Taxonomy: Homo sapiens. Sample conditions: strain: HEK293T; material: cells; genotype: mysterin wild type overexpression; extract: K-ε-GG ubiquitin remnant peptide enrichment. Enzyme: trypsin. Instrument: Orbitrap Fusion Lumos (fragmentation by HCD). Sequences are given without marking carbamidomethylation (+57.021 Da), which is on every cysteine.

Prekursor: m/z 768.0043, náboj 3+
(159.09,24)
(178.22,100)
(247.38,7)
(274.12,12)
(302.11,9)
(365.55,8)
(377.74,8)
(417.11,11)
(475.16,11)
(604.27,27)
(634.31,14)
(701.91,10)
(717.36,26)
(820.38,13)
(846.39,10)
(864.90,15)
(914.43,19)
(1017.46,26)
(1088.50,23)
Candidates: {"[Acetyl]-MDWVM[Oxidation]K[GG]HNGPNDASDGTVR": "good"}
PTMs: acetylation on the N-terminus, oxidation on M5 and a diglycine remnant of ubiquitin on K6; Chemical formula: C94H144N30O34S2; Backbone bonds with an ion: 5 of 18; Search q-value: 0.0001; Observed mass: 2300.991 Da; Order not fixed by the main ion series: M1-W3, M5-N8, G9-N11, D12-A13, S14-R19
Marked peaks: y(6) (634.31) | y(8) (820.38) | y(11) (1088.50) | y(15)++ (864.90) | y(16)++ (914.43) | b(3) (475.16) | imm(W) (159.09)